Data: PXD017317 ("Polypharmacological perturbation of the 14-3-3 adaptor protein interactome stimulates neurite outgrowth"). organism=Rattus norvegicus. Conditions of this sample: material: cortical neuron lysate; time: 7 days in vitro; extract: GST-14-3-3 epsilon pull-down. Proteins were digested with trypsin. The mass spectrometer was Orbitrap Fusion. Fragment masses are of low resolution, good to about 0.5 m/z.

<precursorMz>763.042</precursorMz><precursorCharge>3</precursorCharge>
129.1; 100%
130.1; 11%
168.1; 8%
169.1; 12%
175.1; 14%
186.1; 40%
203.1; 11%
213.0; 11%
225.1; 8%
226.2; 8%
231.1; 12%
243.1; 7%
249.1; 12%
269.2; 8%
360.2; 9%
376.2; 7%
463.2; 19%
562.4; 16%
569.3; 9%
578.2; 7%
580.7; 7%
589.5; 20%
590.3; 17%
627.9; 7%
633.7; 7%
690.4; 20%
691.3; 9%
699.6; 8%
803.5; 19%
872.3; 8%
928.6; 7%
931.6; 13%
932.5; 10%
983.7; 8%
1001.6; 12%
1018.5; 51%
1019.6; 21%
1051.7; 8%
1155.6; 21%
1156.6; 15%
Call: GKTEETMLNQHSQLQVSSNR
ID confidence: 99%
Modified residues: none | Matched intensity: 54% | Bond coverage: 11 of 19 | Protein: Prickle planar cell polarity protein 2 (Prickle2, A0ABK0LLG8) | Taxon: Rattus norvegicus | Order not fixed by the main ion series: G1-K2, T3-L8, N9-Q10, S18-N19
Fragment ions: 175.1 (y1), 376.2 (y3), 463.2 (y4), 562.4 (y5), 690.4 (y6), 803.5 (y7), 931.6 (y8), 1018.5 (y9), 1155.6 (y10), 578.2 (y10(2+)), 699.6 (y12(2+)), 1051.7 (y18(2+)), 186.1 (b2), 569.3 (y10-18(2+)), 168.1 (b2-18), 169.1 (b2-17), 269.2 (b3-18), 691.3 (y6 iso1), 932.5 (y8 iso1), 1019.6 (y9 iso1), 1156.6 (y10 iso1)